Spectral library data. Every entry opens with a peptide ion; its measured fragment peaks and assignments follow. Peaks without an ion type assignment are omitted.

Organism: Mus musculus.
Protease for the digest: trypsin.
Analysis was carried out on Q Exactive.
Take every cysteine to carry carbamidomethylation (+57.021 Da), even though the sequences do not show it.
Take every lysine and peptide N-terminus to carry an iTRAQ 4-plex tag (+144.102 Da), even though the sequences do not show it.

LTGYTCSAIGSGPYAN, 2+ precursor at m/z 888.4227
579.33;1000 "b4+"
980.46;891 "b8-H2O+"
998.47;837 "b8+"
927.43;635 "b7+"
551.33;597 "a4+"
909.42;558 "b7-H2O+"
680.38;512 "b5+"
416.26;484 "b3+"
662.36;384 "b5-H2O+"
1111.56;342 "b9+"
318.14;332 "internal-GPY"
840.40;295 "b6+"
136.08;269 "imm. Y"
145.11;260 "whole tag"
332.16;256 "internal-PYA"
389.18;236 "internal-GPYA"
464.21;230 "y4+"
970.48;198 "a8+"
258.19;190 "b1+"
133.06;178 "y1+"
187.07;177 "y2-NH3+"
204.10;169 "y2+"
812.41;157 "a6+"
359.24;140 "b2+"
652.38;139 "a5+"
899.44;137 "a7+"
822.39;110 "b6-H2O+"
521.23;101 "y5+"
Confidence: 99%

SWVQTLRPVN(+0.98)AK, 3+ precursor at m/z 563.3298
362.25;1000 "y2+"
291.21;676 "y1+"
145.11;522 "whole tag"
477.28;243 "y3+"
232.14;174 "b1+"
673.40;146 "y5+"
635.88;145 "y10++"
728.92;132 "y11++"
586.35;127 "y9++"
663.87;126 "b10++"
517.29;125 "b3+"
418.22;103 "b2+"
159.09;95 "imm. W"
1095.60;83 "b8-NH3+"
645.35;81 "b4+"
204.15;79 "a1+"
508.30;72 "b7++"
Confidence: 99%